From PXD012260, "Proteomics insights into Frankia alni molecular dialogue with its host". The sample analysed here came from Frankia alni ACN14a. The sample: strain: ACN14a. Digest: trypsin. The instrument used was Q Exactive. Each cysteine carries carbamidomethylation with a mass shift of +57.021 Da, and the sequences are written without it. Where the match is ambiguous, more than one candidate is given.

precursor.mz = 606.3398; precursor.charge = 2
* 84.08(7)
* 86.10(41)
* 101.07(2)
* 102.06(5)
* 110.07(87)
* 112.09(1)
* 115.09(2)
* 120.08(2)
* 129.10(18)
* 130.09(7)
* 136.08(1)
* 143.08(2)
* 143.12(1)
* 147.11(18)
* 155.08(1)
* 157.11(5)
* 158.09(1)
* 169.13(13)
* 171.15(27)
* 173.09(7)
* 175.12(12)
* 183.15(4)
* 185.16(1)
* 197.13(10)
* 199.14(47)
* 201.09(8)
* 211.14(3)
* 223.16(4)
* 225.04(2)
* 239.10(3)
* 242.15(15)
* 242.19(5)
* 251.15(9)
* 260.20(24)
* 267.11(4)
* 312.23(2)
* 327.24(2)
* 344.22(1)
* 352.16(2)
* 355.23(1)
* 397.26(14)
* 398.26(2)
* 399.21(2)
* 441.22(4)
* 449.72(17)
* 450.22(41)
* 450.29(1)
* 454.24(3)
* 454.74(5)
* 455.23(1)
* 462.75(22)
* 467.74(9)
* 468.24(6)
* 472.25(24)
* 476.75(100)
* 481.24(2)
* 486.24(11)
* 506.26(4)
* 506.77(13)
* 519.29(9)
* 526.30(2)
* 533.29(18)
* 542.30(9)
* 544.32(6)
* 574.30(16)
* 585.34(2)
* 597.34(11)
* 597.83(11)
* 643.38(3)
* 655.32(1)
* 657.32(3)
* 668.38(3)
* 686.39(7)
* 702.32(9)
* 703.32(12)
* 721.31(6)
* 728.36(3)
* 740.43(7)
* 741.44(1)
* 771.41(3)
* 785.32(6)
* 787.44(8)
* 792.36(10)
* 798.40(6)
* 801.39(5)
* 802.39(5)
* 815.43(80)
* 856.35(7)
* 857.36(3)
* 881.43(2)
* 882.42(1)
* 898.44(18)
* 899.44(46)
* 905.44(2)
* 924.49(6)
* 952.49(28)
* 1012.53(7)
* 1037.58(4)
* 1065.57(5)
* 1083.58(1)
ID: RISDLTEHLK (0.99)
Chemical formula: C52H90N16O17; Explained intensity: 55%; Bonds covered: 6 of 9; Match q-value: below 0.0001; Protein match: Small ribosomal subunit protein uS15 (rpsO, Q0RDT0); Order taken from the database: R1-D4
Marked peaks: 84.08 immonium K-NH3, 86.10 immonium L/I, 102.06 immonium E, 110.07 immonium H, 112.09 immonium R-NH3, 129.10 y1-H2O, 130.09 y1-NH3, 147.11 y1, 223.16 internal HL-CO, 242.19 y2-H2O, 251.15 internal HL, 260.20 y2, 267.11 internal EH, 397.26 y3, 399.21 b7-H2O^2+, 454.24 b4-H2O, 455.23 b4-NH3, 467.74 b8-H2O^2+, 468.24 b8-NH3^2+, 472.25 b4, 476.75 b8^2+, 481.24 internal LTEH, 526.30 y4, 533.29 b9^2+, 585.34 b5, 597.34 precursor-H2O^2+, 597.83 precursor-NH3^2+, 668.38 b6-H2O, 686.39 b6, 740.43 y6, 787.44 a7, 798.40 b7-NH3, 815.43 b7, 924.49 a8, 952.49 b8, 1037.58 a9, 1065.57 b9
Another precursor seems to contribute: VVLPVTDHSSR, charge 2, m/z 605.33; its peaks: 175.12 y1, 199.14 b2, 312.23 b3, 486.24 y4, 702.32 y6, 898.44 y8